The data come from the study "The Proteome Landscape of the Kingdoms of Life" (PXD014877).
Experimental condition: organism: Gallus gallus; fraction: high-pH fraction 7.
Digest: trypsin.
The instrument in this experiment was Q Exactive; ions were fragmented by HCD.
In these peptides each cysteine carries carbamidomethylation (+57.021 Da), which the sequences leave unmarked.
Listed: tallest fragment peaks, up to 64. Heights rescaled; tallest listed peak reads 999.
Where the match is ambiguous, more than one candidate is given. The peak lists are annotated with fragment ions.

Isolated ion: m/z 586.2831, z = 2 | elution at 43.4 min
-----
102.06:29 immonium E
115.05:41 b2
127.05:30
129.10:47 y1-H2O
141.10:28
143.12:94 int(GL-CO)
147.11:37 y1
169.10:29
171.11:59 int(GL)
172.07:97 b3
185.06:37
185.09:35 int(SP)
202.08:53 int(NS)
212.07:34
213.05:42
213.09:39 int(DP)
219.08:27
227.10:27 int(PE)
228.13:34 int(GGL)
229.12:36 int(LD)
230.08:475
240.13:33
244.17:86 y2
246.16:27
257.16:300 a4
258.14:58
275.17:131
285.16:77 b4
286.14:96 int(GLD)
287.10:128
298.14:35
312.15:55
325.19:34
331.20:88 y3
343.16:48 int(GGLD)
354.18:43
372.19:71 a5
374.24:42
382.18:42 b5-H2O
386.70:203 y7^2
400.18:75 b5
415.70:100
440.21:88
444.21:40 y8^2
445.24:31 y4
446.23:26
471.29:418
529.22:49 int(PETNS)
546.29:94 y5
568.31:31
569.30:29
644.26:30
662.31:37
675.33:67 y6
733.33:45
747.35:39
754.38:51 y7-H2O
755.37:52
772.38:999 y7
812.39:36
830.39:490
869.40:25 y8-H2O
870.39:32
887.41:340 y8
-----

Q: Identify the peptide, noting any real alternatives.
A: GGGLDPETNSPK
Match probability: 99%
Competing matches: none

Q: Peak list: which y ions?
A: y1, y2, y3, y4, y5, y6, y7 and y8.